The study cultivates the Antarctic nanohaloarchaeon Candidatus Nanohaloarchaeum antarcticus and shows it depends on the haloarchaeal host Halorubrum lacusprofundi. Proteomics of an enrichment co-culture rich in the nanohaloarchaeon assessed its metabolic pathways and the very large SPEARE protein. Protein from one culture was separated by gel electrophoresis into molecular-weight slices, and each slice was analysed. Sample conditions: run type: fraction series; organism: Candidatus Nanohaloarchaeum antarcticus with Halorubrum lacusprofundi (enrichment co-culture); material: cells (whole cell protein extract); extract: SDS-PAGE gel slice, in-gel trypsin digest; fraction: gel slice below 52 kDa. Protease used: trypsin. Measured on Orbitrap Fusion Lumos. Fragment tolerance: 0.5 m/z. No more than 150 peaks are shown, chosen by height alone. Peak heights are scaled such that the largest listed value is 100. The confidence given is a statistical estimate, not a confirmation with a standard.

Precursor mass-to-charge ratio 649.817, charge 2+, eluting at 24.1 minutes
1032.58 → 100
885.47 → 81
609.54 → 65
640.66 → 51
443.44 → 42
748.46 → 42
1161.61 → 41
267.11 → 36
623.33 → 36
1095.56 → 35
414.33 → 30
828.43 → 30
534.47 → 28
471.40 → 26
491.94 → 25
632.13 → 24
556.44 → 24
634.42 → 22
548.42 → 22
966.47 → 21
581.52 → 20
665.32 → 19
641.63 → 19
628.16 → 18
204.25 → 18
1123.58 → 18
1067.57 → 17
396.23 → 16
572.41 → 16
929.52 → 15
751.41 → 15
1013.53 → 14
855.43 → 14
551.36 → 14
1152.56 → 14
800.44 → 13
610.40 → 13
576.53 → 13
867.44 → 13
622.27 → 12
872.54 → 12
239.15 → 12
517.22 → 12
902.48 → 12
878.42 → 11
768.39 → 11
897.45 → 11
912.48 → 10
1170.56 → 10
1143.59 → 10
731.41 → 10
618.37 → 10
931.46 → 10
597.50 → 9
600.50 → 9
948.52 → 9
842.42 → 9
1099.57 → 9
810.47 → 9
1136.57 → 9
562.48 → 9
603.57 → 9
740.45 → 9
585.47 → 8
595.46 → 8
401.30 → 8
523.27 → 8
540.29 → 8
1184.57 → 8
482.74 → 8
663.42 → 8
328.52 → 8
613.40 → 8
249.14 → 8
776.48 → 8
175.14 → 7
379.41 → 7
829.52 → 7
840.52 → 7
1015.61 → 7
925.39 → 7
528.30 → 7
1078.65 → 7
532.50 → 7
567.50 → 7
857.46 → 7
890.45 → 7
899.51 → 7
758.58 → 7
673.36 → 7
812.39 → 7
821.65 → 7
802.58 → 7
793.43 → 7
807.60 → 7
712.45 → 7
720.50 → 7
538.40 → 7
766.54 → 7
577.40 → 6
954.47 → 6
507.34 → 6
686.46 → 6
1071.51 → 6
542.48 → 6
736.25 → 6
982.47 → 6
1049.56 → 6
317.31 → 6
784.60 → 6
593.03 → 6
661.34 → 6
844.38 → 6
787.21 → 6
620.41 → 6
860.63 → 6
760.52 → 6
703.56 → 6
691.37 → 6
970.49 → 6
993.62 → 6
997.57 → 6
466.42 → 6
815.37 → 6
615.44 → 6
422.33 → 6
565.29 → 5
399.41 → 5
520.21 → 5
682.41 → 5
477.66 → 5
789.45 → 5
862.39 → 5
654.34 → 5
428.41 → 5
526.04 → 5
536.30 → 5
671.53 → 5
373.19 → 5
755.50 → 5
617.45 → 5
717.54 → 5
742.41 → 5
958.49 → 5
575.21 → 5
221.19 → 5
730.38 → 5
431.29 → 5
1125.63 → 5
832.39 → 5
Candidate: HEFHNYGPLGK (0.99)
Formula: C60H83N17O16
Share of listed intensity explained: 41%
Cleavages seen: 9 of 10
Precursor neutral mass: 1297.619 Da
Order not shown by the fragments: G7-P8
Ions assigned:
ion	m/z
y2	204.25
a2	239.15
b2-H2O	249.14
b2	267.11
y3	317.31
b3-H2O	396.23
y4 or b3	414.33
y8++ or b7++	443.44
y5	471.40
a4	523.27
b4	551.36
y10++	581.52
y6	634.42
precursor-H2O++	640.66
b5	665.32
y7-NH3	731.41
y7	748.46
a6	800.44
b6-H2O	810.47
b6	828.43
b6 13C	829.52
a7	857.46
b7-H2O	867.44
y8	885.47
b8	982.47
y9-NH3	1015.61
y9	1032.58
a9	1067.57
b9	1095.56
y10-H2O	1143.59
b10	1152.56
y10	1161.61